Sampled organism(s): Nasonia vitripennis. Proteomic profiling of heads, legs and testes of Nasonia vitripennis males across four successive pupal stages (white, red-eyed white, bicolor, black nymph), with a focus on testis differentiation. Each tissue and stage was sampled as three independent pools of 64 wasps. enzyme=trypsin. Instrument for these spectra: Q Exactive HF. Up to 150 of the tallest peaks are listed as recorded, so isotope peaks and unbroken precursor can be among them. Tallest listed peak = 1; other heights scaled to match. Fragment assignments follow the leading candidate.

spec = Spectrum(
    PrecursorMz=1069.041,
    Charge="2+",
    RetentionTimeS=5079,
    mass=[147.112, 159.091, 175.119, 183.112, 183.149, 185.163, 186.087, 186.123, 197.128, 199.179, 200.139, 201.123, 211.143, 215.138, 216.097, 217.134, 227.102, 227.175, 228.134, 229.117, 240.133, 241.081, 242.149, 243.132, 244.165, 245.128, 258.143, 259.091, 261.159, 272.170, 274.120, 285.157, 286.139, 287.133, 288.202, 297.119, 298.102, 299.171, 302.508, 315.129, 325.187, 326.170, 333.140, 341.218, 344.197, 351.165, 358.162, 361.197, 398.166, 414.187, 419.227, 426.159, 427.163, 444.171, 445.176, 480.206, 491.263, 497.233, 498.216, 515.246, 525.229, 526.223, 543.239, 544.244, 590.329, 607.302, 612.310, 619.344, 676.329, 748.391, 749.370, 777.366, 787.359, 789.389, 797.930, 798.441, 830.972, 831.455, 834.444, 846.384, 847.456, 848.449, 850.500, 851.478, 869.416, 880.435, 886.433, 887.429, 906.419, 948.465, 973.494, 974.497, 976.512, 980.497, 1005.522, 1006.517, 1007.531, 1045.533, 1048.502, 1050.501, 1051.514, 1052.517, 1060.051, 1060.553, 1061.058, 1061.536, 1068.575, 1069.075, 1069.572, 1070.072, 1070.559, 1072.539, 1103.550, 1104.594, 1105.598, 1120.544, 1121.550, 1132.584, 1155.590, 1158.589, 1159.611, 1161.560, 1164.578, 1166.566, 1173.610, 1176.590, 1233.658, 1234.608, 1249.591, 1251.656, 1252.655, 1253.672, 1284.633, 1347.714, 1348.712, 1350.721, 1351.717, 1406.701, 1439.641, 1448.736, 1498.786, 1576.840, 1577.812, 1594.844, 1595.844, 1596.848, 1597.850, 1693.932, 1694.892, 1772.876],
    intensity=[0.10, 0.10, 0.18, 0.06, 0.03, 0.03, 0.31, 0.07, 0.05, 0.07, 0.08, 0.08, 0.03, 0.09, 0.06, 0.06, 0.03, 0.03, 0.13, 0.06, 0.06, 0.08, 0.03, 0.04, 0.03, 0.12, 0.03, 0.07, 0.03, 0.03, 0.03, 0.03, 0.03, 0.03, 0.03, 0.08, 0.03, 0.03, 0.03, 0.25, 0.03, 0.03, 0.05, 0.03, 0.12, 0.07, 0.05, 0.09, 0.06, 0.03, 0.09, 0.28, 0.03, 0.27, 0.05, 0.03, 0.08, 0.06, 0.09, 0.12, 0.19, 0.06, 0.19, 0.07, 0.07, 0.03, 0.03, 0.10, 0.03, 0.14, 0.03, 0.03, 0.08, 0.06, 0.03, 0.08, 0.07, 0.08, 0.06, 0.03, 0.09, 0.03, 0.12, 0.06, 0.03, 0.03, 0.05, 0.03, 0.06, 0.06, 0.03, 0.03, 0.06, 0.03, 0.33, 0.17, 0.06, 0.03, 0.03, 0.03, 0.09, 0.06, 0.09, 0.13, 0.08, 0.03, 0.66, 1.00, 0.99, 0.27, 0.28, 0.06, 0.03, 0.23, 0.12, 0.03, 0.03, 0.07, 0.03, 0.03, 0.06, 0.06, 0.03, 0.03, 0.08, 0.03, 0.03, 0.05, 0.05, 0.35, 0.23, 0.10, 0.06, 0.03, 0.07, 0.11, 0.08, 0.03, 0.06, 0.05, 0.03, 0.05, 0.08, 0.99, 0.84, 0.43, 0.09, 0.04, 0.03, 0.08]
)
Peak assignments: y1 +K 147.112, y4 +SNA 419.227, y6 +SI 619.344, y7 +E 748.391, y8 +V 847.456, y10 +GT 1005.522, y11 +V 1104.594, y12 +F 1251.656, y13 +V 1350.721, y15 +PF 1594.844, y15 2+ 797.930, y16 +V 1693.932, b2 +EE 259.091, b4 +GQ 444.171, b5 +V 543.239, b7 +PF 787.359, b8 +V 886.433, b10 +FV 1132.584, y2-H2O 200.139, y2-NH3 201.123, y12-H2O 1233.658, y12-NH3 1234.608, y15-H2O 1576.840, y15-NH3 1577.812, b2-H2O 241.081, b3-H2O 298.102, b4-H2O 426.159, b5-H2O 525.229, b5-NH3 526.223, b8-NH3 869.416, a5 515.246, precursor-H2O 2+ 1060.051, precursor-NH3 2+ 1060.553, internal GQ 186.087, internal VP 197.128, internal PF-CO 217.134, internal QV 228.134, internal VE 229.117, internal VGT-H2O 240.133, internal PF 245.128, internal VGT 258.143, internal GQV 285.157, internal EGQ-H2O 297.119, internal EGQ 315.129, internal QVP 325.187, internal VPF 344.197, internal PFVF 491.263, b4-H2O 13C 427.163, b4 13C 445.176, b5 13C 544.244, b8 13C 887.429, y10 13C 1006.517, precursor-NH3 2+ 13C 1061.058, y11 13C 1105.598, y12 13C 1252.655, y13 13C 1351.717, y15 13C 1595.844, y15 13C2 1596.848, y15 13C3 1597.850
Top candidate: EEGQVPFVFVGTVESISNAK
Conf.: 0.99
Chemical formula: C96H149N23O32 | Calculated mass: 2136.0739 Da | Intensity explained: 53% | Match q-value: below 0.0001 | Organism: Nasonia vitripennis | Precursor neutral mass: 2136.067 Da